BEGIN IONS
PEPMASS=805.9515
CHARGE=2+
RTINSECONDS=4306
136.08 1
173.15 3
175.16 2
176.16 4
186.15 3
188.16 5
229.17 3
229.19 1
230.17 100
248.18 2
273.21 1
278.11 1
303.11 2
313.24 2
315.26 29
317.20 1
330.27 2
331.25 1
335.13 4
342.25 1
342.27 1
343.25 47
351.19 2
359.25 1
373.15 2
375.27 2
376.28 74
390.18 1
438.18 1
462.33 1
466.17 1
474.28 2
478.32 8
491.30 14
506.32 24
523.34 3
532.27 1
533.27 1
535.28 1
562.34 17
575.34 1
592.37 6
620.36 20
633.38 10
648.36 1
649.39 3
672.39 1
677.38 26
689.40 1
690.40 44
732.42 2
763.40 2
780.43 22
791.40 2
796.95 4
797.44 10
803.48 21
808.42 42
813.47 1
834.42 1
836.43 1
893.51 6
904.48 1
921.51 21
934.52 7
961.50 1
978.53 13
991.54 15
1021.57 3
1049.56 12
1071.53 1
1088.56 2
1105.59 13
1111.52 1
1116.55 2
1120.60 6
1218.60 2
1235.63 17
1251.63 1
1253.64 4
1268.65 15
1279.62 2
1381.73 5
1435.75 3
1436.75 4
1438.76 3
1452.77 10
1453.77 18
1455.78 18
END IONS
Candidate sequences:
* (tmt)-LYNGMIGAADK(tmt) [99%]
Elemental formula: C66[13C]8H121N15[15N]2O20S
Matched intensity: 84%
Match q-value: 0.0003
Protein: Mitochondrial pyruvate carrier (Mpc2a, Q9VHB1)
Organism: Drosophila melanogaster
Peak annotations: 376.28 y1 +K(tmt); 491.30 y2 +D; 562.34 y3 +A; 633.38 y4 +A; 690.40 y5 +G; 803.48 y6 +I; 934.52 y7 +M; 991.54 y8 +G; 1105.59 y9 +N; 1268.65 y10 +Y; 343.25 b1 +(tmt)-L; 506.32 b2 +Y; 620.36 b3 +N; 677.38 b4 +G; 808.42 b5 +M; 921.51 b6 +I; 978.53 b7 +G; 1049.56 b8 +A; 1120.60 b9 +A; 1235.63 b10 +D; 359.25 y1-NH3; 474.28 y2-NH3; 672.39 y5-H2O; 1088.56 y9-NH3; 1251.63 y10-NH3; 791.40 b5-NH3; 904.48 b6-NH3; 961.50 b7-NH3; 1218.60 b10-NH3; 315.26 a1; 478.32 a2; 592.37 a3; 649.39 a4; 780.43 a5; 893.51 a6; 1021.57 a8; 796.95 prec-H2O++; 797.44 prec-NH3++; 278.11 internal YN; 303.11 internal NGM; 335.13 internal YNG; 466.17 internal YNGM; 136.08 Imm-Y; 230.17 intact tag

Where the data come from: Species of origin: Drosophila melanogaster. Conditions of this sample: run type: fraction series; strain: w1118; material: thorax (skeletal muscle), male; mixed conditions: age 1 week and 8 weeks; fraction: 3. The digest was prepared with trypsin. Peptides were fragmented with HCD and the spectra were recorded on Orbitrap Fusion.